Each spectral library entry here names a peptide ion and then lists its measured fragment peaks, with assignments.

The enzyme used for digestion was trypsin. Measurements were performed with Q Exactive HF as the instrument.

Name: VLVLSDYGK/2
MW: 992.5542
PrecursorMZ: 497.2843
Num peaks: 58
101.071 3
102.055 3
110.071 4
112.087 3
116.716 3
120.081 54
129.102 24 y1-H2O
130.086 3 y1-NH3
136.076 71 imm Y
143.118 9
147.112 11 y1
157.097 3
158.092 7
159.112 3
171.113 15
175.119 31
183.113 4 internal LS-H2O
185.165 100 a2
187.108 4 y2-NH3
197.128 3
199.181 4
201.123 11 internal LS
204.134 13 y2
207.113 69
213.159 64 b2
214.178 17
229.118 5
235.108 40
244.166 3
249.159 13
274.188 3
288.203 3
297.192 3
303.337 5
312.228 9 b3
316.149 5 internal LSD
344.193 3
359.166 2
361.220 4
367.197 34 y3
443.296 4
451.220 3
472.251 3
474.302 34
482.224 4 y4
487.779 3
491.313 3
569.255 31 y5
573.296 3
589.327 10
594.336 5
646.351 72
671.405 5
682.339 43 y6
759.434 46
780.436 4
781.406 59 y7
894.490 9 y8
Assignment confidence: confident, 99%

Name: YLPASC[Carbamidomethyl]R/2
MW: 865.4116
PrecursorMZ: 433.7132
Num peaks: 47
120.081 8
129.102 3
130.086 2
136.076 56 imm Y
141.102 10 internal PA-CO
147.113 2
158.092 3 y1-NH3
169.097 7 internal PA
171.113 3
175.119 21 y1
183.149 3
185.165 3
199.180 2
201.123 3
203.103 3
215.022 2
217.081 2
233.165 7
248.070 2 internal SC[Carbamidomethyl]
249.160 53 a2
256.129 1 internal PAS
262.085 1
277.154 6 b2
286.634 4 y5-H2O(2+)
295.639 66 y5(2+)
318.123 2 y2-NH3
335.150 2 y2
359.204 2
405.155 2 y3-NH3
416.159 1 internal PASC[Carbamidomethyl]
422.181 23 y3
424.216 2
474.246 1
493.218 37 y4
572.261 2 y5-H2O
573.244 6 y5-NH3
590.271 100 y5
607.267 11
625.367 2
632.315 2
653.326 3
654.315 2
671.326 2
689.336 9
696.315 3
735.323 2
753.332 8
Assignment confidence: probable, 90%

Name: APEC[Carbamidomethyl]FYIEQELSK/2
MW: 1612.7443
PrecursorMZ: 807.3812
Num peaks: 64
102.055 19 imm E
120.081 63 imm F
129.066 15
129.102 51 y1-H2O
130.086 18 y1-NH3
136.075 42 imm Y
141.102 77 a2
147.112 40 y1
155.081 11
169.097 59 b2
169.133 12
173.128 13 internal LS-CO
175.119 89
185.128 12
197.128 11
199.107 35 internal PE-CO
201.123 46 internal LS
216.134 15 y2-H2O
227.102 54 internal PE
227.174 11
228.134 12
234.145 84 y2
258.072 11
259.056 44
276.082 34
280.129 12 b3-H2O
290.080 28 internal EC[Carbamidomethyl]
298.139 48 b3
315.166 17
347.228 15 y3
351.092 12
359.138 11
369.103 41
387.110 53
387.136 11
458.169 15 b4
464.245 33
465.248 55
471.170 14 internal C[Carbamidomethyl]FY
500.197 32
534.200 17 internal PEC[Carbamidomethyl]F
604.331 19 y5
605.237 11 b5
611.275 12
693.647 16
697.264 12 internal PEC[Carbamidomethyl]FY
733.370 47 y6
763.907 12
771.860 53 y12(2+)
789.392 100
790.381 60
799.358 60
810.350 11 internal PEC[Carbamidomethyl]FYI
846.454 62 y7
881.388 17 b7
912.442 14
999.470 34
1009.520 94 y8
1095.506 12
1096.495 15
1113.514 78
1156.590 64 y9
1316.628 65 y10
1445.653 31 y11
Assignment confidence: confident, 99%

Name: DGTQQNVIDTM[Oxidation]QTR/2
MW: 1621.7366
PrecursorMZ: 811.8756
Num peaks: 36
175.119 27 y1
183.149 8
202.066 7
231.061 10
254.161 24
256.092 26 b3-H2O
257.124 7 internal QQ
273.119 9
274.102 10 b3
384.151 13 b4-H2O
404.222 8 y3
414.271 13
456.170 8
512.211 10 b5-H2O
530.217 10 b5
551.259 8 y4
588.309 23 y5-CH4SO
609.720 9
610.211 8
627.232 8 b6-NH3
652.307 40 y5
703.334 29 y6-CH4SO
725.320 9 b7-H2O
743.330 8 b7
747.406 9
757.333 9
767.332 70 y6
816.422 53 y7-CH4SO
880.418 100 y7
979.486 36 y8
1029.533 24 y9-CH4SO
1093.533 51 y9
1157.588 12 y10-CH4SO
1204.555 11 y10-NH3
1221.586 11 y10
1389.473 23
Assignment confidence: confident, 99%